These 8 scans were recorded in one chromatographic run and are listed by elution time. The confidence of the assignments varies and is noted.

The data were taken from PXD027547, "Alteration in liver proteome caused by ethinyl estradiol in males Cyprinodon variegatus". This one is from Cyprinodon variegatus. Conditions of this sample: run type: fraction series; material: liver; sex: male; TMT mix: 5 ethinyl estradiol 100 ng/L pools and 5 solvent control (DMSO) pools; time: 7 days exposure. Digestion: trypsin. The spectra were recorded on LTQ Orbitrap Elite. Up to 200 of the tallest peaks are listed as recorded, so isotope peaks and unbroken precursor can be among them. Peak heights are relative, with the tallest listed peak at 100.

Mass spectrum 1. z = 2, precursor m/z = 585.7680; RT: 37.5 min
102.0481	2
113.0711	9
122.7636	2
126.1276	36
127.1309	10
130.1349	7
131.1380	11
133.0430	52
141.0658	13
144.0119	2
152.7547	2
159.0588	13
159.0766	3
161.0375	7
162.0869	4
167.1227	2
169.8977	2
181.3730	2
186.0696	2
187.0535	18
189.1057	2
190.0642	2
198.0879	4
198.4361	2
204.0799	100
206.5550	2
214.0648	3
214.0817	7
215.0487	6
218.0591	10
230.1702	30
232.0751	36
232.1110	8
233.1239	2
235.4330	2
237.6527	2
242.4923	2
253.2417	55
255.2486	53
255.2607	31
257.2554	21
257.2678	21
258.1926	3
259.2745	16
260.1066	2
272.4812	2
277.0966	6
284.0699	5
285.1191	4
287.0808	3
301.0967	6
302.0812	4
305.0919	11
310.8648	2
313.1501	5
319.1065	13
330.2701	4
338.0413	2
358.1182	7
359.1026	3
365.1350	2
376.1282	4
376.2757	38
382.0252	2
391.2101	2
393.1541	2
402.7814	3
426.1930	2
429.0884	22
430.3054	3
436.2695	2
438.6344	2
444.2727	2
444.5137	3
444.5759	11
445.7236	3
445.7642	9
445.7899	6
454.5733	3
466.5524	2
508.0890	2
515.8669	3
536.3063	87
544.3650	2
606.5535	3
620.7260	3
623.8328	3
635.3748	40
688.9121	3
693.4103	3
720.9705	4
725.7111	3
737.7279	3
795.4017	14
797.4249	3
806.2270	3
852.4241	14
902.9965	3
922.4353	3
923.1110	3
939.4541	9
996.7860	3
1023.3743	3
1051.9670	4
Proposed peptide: C[Carbamidomethyl]ASGC[Carbamidomethyl]VC[Carbamidomethyl]K[TMT6plex], 99%
Fragment matches: reporter (126.1276); reporter (127.1309); reporter (130.1349); reporter (131.1380); a1 (133.0430); int(AS-18) (141.0658); int(AS) (159.0766); int(GC[Carbamidomethyl]-28) (190.0642); a2 (204.0799); b2-18 (214.0648); int(GC[Carbamidomethyl]) (218.0591); tag ion (230.1702); b2 (232.0751); int(C[Carbamidomethyl]V-28) (232.1110); int(C[Carbamidomethyl]V) (260.1066); int(SGC[Carbamidomethyl]-18) (287.0808); b3-18 (301.0967); int(SGC[Carbamidomethyl]) (305.0919); b3 (319.1065); b4-18 (358.1182); b4 (376.1282); y1 (376.2757); y2 (536.3063); y3 (635.3748); y4 (795.4017); y5 (852.4241); y6-17 (922.4353); y6 (939.4541)

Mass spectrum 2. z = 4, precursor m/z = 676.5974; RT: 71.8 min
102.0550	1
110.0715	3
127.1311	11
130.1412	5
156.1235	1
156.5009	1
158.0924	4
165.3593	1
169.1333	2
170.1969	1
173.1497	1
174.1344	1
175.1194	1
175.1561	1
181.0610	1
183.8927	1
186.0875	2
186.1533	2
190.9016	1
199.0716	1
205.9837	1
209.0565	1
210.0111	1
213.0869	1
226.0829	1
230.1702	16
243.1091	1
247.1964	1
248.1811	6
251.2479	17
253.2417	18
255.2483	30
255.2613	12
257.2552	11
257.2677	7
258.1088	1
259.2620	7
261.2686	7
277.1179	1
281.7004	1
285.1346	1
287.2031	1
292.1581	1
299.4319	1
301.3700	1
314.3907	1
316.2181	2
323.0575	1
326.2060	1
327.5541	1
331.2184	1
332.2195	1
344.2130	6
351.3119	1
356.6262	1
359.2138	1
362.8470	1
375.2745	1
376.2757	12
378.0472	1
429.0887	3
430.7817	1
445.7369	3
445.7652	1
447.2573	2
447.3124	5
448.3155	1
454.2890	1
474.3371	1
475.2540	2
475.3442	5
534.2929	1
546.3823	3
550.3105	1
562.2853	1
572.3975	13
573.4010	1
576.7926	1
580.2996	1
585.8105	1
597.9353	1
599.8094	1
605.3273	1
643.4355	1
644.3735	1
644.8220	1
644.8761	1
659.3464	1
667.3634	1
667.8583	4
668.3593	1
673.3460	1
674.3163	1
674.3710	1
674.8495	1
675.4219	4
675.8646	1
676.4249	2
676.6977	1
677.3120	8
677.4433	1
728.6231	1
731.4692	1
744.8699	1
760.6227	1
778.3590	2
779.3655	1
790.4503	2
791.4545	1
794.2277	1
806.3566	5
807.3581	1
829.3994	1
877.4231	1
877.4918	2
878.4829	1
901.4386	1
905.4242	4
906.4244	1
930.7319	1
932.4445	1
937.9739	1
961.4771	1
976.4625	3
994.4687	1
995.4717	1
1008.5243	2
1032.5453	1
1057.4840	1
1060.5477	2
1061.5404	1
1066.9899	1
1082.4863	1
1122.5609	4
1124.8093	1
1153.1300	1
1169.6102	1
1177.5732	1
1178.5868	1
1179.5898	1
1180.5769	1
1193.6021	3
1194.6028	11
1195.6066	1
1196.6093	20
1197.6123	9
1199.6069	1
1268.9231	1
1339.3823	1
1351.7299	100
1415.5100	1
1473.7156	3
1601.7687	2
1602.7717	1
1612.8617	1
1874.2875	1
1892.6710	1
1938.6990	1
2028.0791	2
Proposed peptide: not identified

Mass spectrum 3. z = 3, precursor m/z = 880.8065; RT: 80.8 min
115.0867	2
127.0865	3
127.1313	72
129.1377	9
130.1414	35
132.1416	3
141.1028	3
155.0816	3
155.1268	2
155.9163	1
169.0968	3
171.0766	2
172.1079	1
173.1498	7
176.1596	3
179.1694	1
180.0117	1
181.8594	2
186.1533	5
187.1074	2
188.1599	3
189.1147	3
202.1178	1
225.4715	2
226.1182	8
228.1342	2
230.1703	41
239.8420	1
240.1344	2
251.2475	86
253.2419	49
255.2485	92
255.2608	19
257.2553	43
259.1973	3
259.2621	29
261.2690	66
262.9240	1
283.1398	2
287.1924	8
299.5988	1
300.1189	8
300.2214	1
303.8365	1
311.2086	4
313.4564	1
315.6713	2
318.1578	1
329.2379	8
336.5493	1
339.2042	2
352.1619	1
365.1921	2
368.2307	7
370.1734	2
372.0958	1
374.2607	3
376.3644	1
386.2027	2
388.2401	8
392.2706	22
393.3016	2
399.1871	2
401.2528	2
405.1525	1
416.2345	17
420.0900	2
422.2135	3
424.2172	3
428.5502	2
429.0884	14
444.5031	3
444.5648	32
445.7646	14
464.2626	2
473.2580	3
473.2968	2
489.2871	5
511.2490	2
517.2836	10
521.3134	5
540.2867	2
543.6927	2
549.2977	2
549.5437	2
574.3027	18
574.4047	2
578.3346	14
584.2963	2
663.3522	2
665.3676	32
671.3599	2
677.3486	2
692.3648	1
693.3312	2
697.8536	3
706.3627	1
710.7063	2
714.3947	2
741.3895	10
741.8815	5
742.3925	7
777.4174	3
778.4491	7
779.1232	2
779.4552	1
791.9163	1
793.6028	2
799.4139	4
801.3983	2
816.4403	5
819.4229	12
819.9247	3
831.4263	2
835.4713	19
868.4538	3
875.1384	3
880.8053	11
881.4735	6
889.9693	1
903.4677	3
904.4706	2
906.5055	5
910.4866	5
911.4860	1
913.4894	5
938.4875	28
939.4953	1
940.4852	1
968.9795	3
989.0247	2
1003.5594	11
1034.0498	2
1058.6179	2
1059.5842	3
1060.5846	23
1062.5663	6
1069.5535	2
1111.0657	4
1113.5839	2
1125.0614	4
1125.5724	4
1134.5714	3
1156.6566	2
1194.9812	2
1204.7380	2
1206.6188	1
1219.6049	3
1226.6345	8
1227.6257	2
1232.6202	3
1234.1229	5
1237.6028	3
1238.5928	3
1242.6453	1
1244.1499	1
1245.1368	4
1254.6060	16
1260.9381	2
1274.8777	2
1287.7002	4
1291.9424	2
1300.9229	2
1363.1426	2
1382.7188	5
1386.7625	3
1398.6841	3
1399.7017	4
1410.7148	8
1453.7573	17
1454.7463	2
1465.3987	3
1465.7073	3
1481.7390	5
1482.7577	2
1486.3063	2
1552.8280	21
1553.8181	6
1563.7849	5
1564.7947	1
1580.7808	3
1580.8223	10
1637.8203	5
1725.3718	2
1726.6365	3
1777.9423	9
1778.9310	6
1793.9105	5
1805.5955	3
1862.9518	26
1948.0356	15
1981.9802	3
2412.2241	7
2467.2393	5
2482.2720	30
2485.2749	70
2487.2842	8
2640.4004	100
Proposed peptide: no peptide assigned

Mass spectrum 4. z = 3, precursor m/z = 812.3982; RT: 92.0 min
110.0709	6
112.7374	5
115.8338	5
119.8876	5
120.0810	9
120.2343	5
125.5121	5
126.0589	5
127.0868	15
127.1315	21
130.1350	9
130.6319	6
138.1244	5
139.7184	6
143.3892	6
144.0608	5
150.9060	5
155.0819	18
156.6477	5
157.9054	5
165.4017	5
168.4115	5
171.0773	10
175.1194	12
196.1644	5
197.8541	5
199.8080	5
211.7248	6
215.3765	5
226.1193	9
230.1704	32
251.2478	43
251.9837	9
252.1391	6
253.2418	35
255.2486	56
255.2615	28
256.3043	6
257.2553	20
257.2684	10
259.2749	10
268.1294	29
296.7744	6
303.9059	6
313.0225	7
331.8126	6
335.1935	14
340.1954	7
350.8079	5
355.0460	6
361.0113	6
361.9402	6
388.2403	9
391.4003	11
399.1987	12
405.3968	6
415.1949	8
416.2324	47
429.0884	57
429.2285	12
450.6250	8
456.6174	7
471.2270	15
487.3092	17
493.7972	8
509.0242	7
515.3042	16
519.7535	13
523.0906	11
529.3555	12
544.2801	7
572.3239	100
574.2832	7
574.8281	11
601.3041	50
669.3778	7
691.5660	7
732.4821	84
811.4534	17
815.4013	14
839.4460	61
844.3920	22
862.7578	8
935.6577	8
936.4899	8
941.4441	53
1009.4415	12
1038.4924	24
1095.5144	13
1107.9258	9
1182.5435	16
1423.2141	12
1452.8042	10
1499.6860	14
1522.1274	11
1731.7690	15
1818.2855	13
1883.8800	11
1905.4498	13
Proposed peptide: [TMT6plex]-GEVGPP[Oxidation]GPP[Oxidation]GFSGPPGADGQP[Oxidation]GAR, 75%
Fragment matches: immonium F (120.0810); reporter (127.1315); reporter (130.1350); y1 (175.1194); int(PGA) (226.1193); tag ion (230.1704); int(GPP[Oxidation]) (268.1294); a2 (388.2403); y4-17 (399.1987); int(PP[Oxidation]GF) (415.1949); b2 (416.2324); y10^2 (471.2270); a3 (487.3092); b3 (515.3042); y11^2 (519.7535); y5 (544.2801); b4 (572.3239); y6 (601.3041); b5 (669.3778); a7 (811.4534); b7 (839.4460); y9 (844.3920); b8 (936.4899); y10 (941.4441); y11 (1038.4924); y12 (1095.5144); y13 (1182.5435); y16 (1499.6860)

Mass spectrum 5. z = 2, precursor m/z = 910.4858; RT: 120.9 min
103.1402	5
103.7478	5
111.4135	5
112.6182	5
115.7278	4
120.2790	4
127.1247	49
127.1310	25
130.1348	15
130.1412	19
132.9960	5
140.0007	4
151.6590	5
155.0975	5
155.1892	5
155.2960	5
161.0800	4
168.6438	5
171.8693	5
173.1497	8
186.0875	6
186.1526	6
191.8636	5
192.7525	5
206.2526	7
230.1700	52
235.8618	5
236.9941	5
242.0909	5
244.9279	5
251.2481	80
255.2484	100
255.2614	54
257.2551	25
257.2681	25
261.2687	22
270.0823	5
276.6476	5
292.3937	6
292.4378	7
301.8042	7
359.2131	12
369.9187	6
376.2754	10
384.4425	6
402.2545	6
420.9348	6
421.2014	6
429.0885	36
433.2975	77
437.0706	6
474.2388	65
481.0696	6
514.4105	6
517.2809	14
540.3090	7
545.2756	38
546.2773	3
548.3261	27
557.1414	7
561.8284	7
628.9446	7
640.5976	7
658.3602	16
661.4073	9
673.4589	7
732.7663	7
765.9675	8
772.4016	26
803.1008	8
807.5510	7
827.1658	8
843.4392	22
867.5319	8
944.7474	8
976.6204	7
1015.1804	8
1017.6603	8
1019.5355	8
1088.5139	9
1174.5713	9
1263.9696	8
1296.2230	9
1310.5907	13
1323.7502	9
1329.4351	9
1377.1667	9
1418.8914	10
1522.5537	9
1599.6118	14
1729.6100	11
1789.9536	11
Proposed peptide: [TMT6plex]-EDAINAMNALN[Deamidated]GK[TMT6plex], 90%
Fragment matches: reporter (127.1247); reporter (127.1310); reporter (130.1348); reporter (130.1412); tag ion (230.1700); b1 (359.2131); y1 (376.2754); y2 (433.2975); b2 (474.2388); a3 (517.2809); b3 (545.2756); b3 13C (546.2773); y3 (548.3261); b4 (658.3602); y4 (661.4073); b5 (772.4016); b6 (843.4392); b8 (1088.5139)

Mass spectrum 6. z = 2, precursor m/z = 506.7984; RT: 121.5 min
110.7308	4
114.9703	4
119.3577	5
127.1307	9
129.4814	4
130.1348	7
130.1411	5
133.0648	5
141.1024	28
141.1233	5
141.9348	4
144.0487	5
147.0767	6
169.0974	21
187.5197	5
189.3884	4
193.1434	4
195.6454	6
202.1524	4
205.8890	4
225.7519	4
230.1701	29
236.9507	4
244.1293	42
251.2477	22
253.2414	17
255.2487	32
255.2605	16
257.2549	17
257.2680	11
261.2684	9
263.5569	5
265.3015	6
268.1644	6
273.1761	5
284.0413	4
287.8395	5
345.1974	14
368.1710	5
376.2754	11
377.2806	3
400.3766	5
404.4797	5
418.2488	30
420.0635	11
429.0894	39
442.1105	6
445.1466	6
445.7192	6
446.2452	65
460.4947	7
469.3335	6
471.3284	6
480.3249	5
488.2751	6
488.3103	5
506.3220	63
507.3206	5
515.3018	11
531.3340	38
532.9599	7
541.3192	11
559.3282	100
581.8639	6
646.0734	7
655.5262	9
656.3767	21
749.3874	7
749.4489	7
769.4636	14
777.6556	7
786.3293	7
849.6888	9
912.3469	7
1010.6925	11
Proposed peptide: [TMT6plex]-DTIPIPAG, 98%
Fragment matches: reporter (127.1307); reporter (130.1348); reporter (130.1411); y2 (147.0767); tag ion (230.1701); y3 (244.1293); b1 (345.1974); a2 (418.2488); b2 (446.2452); a3 (531.3340); b3-18 (541.3192); b3 (559.3282); b4 (656.3767); b5 (769.4636)

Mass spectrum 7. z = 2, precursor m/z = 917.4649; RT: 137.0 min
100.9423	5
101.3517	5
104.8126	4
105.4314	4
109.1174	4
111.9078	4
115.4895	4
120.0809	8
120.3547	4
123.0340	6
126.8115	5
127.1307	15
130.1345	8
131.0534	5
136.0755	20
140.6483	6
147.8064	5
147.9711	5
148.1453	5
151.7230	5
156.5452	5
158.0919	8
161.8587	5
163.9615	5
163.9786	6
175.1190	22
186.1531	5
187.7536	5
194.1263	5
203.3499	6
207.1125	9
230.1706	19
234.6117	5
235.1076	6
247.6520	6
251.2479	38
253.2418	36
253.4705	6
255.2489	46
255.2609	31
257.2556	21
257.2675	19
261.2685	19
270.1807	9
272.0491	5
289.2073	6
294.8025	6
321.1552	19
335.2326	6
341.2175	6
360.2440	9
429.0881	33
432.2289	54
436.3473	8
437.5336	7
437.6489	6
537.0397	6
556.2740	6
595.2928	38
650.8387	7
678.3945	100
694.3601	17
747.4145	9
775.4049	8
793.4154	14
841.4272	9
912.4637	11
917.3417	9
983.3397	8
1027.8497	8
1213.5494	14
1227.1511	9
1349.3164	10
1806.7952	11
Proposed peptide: [TMT6plex]-SDYVFAEN[Deamidated]GLVAYR, 90%
Fragment matches: immonium F (120.0809); reporter (127.1307); reporter (130.1345); immonium Y (136.0755); y1-17 (158.0919); y1 (175.1190); tag ion (230.1706); int(GLV) (270.1807); a1 (289.2073); y2-17 (321.1552); int(GLVA) (341.2175); b2 (432.2289); b3 (595.2928); y6 (678.3945); b4 (694.3601); y7 (793.4154); b5 (841.4272); b6 (912.4637); b9 (1213.5494)

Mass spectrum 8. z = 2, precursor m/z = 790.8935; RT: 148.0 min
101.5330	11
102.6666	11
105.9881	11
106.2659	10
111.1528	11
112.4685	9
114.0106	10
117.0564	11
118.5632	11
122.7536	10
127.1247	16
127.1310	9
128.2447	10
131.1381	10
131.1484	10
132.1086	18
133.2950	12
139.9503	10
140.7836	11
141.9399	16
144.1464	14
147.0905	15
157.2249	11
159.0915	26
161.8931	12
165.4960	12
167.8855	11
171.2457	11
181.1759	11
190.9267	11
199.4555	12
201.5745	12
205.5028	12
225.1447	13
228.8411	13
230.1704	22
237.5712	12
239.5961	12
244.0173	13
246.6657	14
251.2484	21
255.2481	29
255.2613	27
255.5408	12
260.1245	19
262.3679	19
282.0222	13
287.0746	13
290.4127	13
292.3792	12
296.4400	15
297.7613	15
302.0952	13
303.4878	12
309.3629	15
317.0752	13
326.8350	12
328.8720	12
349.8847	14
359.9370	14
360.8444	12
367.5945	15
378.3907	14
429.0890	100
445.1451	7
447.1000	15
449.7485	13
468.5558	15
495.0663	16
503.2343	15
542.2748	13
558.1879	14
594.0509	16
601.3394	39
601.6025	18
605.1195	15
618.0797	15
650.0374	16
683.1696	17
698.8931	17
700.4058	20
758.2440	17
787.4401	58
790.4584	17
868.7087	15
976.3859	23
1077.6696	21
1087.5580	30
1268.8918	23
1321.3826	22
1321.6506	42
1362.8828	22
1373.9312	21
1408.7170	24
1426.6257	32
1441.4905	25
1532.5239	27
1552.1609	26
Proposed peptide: [TMT6plex]-IEEVSWNYAPSG, 55%
Fragment matches: reporter (127.1247); reporter (127.1310); reporter (131.1381); reporter (131.1484); immonium W (159.0915); tag ion (230.1704); y3 (260.1245); b3 (601.3394); b4 (700.4058); b5 (787.4401); b7 (1087.5580); b9 (1321.6506)